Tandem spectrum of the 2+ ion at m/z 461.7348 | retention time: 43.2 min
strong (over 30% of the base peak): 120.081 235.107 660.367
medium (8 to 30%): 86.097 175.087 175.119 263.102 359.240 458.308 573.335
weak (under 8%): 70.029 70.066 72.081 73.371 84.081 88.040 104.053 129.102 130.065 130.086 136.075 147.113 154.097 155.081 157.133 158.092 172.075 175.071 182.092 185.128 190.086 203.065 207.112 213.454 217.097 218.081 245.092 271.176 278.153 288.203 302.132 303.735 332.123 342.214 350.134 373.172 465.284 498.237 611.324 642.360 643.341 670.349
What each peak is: 235.107 = a2, 120.081 = imm. F, 660.367 = y6, 458.308 = y4, 175.119 = y1, 359.240 = y3, 263.102 = b2, 573.335 = y5, 86.097 = imm. L/I, 88.040 = a1, 72.081 = imm. V, 373.172 = int SDVA, 271.176 = y2-NH3, 288.203 = y2, 342.214 = y3-NH3, 302.132 = int SDV, 332.123 = b3-H2O, 185.128 = int AI, 158.092 = y1-NH3, 157.133 = int AI-CO, 245.092 = b2-H2O, 203.065 = int SD, 642.360 = y6-H2O, 350.134 = b3, 175.071 = int SD-CO, 643.341 = y6-NH3
Proposed peptides:
- DFSDVAIR: 99%
Chemical formula: C40H63N11O14; Share of listed intensity explained: 82%; Protein: Glucose-6-phosphate 1-dehydrogenase (zwf, A0ABN9YYD4); Organism: Fructobacillus tropaeoli; Measured neutral mass: 921.455 Da; Stretches of unproven order: D1-F2

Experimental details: The sample was obtained from Fructobacillus tropaeoli. The sample was digested using trypsin. MS2 spectra: HCD, acquired on Q Exactive HF.